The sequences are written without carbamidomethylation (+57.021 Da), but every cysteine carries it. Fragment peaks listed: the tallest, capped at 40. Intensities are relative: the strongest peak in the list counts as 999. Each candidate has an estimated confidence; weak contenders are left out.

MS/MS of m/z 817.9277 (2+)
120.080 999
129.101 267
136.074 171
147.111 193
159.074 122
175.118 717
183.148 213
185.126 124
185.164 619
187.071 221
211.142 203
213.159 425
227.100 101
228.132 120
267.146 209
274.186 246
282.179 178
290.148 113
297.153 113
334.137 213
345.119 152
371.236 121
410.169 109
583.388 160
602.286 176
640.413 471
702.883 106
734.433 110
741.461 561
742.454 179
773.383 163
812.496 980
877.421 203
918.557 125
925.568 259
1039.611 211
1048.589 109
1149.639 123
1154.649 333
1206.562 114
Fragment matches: 175.118 -> y1 +R; 274.186 -> y2 +V; 583.388 -> y5 +PLV; 640.413 -> y6 +G; 741.461 -> y7 +T; 371.236 -> y7^2; 812.496 -> y8 +A; 925.568 -> y9 +L; 1039.611 -> y10 +N; 1154.649 -> y11 +D; 187.071 -> b2 +GE; 334.137 -> b3 +F; 159.074 -> a2; 183.148 -> PL-CO internal; 185.126 -> LA internal; 185.164 -> LV-CO internal; 211.142 -> PL internal; 213.159 -> LV internal; 228.132 -> NL internal; 410.169 -> FFD internal; 120.080 -> immonium F
Match: GEFFDNLATGPLVVR (prob. 0.99)
Modifications: none
Molecular formula: C75H115N19O22
Theoretical neutral mass: 1633.8464 Da
Order taken from the database: G1-E2, P11-V13

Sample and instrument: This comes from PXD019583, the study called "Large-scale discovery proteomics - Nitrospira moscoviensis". Species: Nitrospira moscoviensis. Conditions of this sample: run type: fraction series; strain: M-1; genome: NZ_CP011801.1; material: cells; medium: NOB mineral salts medium with nitrite; setting: membrane bioreactor, steady state; extract: soluble protein fraction, high pH reversed-phase fractionated; fraction: high pH fraction 6. The digest was prepared with trypsin. Instrument | Q Exactive.